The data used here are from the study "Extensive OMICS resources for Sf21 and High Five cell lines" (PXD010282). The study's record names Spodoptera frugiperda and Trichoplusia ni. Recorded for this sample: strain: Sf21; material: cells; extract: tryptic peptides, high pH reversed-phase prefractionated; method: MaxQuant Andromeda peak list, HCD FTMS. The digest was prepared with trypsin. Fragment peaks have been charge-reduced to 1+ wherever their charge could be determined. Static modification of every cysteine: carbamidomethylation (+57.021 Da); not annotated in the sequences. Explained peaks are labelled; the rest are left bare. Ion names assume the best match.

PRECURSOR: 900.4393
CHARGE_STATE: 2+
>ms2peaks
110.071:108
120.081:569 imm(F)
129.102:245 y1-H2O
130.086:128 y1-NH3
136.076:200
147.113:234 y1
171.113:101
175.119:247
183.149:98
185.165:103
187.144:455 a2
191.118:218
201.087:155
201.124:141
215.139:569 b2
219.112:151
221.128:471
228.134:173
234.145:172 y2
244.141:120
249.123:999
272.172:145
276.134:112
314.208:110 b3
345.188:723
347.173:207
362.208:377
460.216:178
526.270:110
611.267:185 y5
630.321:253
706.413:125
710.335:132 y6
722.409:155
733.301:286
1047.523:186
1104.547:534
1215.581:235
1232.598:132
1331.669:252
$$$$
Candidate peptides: {"TLVATNFDEVVFDN(+0.98)SK": "80%"}